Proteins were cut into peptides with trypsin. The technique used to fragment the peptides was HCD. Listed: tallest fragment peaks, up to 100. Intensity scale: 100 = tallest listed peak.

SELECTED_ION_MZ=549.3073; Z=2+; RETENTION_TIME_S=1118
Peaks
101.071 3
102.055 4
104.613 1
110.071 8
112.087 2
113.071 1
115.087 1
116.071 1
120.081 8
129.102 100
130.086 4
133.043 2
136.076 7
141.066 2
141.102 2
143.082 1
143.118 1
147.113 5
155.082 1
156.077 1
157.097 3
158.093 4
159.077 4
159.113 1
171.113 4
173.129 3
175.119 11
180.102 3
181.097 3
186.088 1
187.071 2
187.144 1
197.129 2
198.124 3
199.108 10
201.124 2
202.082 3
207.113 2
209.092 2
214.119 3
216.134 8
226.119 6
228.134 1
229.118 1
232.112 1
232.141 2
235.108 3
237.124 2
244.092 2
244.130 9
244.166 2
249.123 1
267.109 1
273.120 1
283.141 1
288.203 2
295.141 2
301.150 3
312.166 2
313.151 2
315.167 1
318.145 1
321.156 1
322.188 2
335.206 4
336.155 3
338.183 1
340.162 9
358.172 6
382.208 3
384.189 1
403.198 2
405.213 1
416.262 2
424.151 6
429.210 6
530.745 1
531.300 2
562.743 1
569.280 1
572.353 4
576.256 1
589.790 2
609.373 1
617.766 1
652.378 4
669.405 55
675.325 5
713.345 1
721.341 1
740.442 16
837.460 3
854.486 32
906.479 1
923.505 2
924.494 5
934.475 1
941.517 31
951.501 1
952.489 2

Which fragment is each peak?
175.119	y1
288.203	y2
416.262	y3
572.353	y5
669.405	y6
335.206	y6^2
740.442	y7
854.486	y8
941.517	y9
157.097	b1
244.130	b2
358.172	b3
429.210	b4
158.093	y1-17
652.378	y6-17
837.460	y8-17
924.494	y9-17
226.119	b2-18
340.162	b3-18
129.102	a1
216.134	a2
155.082	int PG
186.088	int NA
202.082	int SN
228.134	int VQ
273.120	int SNA
283.141	int NAP
382.208	int PGVQ
101.071	Imm-Q
112.087	Imm-R-17

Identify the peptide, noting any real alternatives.
(cam)-VSNAPGVQIR (confidence 0.85); something else (confidence 0.15)